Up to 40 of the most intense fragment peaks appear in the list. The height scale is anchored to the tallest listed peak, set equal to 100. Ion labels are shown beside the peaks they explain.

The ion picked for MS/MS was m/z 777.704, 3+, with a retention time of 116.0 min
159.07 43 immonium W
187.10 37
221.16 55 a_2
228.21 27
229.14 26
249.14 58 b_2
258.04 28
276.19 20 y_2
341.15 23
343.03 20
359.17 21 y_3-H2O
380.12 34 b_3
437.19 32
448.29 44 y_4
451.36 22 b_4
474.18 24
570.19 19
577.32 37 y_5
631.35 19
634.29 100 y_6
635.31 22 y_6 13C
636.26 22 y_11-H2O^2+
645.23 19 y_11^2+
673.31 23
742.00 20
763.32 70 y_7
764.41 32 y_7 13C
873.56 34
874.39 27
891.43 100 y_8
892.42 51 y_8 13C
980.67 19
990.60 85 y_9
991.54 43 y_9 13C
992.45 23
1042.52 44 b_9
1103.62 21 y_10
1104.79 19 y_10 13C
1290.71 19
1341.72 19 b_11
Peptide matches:
1. TFMASEFLDWLVQEGEATTR, probability 0.99
Mods: none | Monoisotopic mass: 2330.0889 Da | Matched intensity: 70% | Bonds covered: 12 of 19 | Species: Homo sapiens | Order not shown by the fragments: T1-F2, S5-D9, A17-T18, T19-R20

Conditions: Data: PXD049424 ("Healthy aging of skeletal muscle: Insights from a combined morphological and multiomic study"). The specimen is from Homo sapiens. Sample conditions: material: skeletal muscle biopsy; clinical group: healthy (no neuromuscular disorder); extract: whole tissue protein lysate, tryptic digest. The digest was prepared with trypsin. For these measurements the instrument was Orbitrap Fusion Lumos and fragmentation was done by HCD. MS2 resolution: low (0.5 m/z tolerance).